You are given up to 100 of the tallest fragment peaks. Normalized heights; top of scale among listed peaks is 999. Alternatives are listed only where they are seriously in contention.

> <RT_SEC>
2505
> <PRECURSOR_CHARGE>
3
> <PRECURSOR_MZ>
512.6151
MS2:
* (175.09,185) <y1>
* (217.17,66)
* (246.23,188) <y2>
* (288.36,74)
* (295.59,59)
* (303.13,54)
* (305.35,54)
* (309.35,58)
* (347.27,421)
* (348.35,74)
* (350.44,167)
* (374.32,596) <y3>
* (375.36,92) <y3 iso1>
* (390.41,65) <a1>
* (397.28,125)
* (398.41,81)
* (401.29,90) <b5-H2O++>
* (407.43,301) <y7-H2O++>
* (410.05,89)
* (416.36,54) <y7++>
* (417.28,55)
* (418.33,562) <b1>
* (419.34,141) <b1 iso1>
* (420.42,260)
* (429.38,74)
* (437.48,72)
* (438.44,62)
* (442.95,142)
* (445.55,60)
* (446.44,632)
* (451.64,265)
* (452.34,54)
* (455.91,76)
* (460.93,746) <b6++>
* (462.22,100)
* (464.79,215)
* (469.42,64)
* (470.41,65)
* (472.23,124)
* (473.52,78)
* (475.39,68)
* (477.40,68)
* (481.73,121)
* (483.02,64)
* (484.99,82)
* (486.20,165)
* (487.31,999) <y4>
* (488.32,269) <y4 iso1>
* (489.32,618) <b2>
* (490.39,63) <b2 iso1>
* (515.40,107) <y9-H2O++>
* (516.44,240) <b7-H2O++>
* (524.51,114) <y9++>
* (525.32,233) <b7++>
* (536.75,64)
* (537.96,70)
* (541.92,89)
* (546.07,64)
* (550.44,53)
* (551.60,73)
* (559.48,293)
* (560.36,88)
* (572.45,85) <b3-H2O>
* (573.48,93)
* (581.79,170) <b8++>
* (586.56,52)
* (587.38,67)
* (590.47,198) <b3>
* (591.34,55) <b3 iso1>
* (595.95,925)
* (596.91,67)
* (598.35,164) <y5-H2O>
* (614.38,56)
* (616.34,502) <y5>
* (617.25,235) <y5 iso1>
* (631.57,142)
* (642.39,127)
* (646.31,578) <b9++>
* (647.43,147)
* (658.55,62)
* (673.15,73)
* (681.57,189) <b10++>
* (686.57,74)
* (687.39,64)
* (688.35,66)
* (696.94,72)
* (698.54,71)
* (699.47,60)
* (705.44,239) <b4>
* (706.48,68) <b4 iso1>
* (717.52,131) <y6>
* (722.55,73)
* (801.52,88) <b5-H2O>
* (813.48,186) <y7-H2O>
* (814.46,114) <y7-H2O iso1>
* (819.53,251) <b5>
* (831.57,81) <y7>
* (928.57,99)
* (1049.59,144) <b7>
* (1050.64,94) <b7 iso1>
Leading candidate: [iTRAQ8plex]-LATDNTELQAR
Estimated confidence: near certain
Calculated mass: 1534.8258 Da; Share of listed intensity explained: 55%; Cleavages seen: 10 of 10; Protein match: Nuclear mitotic apparatus protein 1 (Numa1, F1LW91); Residues: 423-433; Measured neutral mass: 1534.823 Da; Order not shown by the fragments: none

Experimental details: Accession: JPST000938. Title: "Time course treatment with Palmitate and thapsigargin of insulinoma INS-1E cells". Sample species: Rattus rattus. Conditions of this sample: material: INS-1E insulinoma cells; strain: INS-1E. Proteolysis: trypsin. The spectra come from LTQ Orbitrap Velos, and fragmentation was by CID. Fragment masses are of low resolution, good to about 0.5 m/z.